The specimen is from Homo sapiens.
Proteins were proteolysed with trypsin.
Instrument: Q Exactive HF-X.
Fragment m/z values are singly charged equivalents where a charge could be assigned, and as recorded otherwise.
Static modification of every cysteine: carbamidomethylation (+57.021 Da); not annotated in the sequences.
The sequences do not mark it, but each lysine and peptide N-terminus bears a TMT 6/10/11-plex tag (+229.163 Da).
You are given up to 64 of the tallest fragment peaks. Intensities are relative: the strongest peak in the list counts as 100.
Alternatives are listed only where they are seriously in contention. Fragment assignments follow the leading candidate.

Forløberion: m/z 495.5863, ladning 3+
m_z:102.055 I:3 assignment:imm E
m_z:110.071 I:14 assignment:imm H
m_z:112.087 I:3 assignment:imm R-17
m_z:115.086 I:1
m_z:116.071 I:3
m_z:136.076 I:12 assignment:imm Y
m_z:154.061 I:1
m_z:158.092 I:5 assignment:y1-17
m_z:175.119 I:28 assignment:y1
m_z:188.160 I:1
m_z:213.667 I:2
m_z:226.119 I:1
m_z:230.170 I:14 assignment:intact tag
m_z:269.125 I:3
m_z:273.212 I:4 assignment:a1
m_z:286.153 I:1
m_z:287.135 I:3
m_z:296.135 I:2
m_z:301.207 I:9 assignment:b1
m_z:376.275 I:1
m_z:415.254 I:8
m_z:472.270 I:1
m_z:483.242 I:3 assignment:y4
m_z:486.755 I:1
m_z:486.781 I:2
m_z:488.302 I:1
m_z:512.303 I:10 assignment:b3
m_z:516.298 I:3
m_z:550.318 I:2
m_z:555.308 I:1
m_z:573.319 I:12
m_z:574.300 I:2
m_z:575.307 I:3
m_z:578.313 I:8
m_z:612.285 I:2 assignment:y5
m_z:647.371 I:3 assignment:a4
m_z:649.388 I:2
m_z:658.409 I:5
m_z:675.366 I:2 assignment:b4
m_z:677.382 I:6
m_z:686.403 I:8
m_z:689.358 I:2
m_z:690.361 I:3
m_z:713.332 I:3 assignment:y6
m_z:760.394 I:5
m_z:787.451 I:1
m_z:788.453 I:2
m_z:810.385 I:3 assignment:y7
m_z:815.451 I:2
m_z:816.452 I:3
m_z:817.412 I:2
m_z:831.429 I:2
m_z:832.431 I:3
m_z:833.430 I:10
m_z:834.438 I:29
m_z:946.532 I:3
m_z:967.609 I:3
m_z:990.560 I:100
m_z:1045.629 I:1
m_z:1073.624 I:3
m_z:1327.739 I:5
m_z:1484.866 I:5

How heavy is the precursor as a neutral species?
Multiplying (m/z − 1.00728) by 3 gives a neutral mass of 1483.737 Da.

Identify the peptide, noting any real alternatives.
APNYPTEGNHR (99%)

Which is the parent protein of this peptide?
NIF3-like protein 1 (NIF3L1, Q9GZT8), residues 158 to 168.

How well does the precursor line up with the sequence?
The error is 0.0 ppm relative to the theoretical m/z of 495.5863.

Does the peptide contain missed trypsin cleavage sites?
The peptide contains none.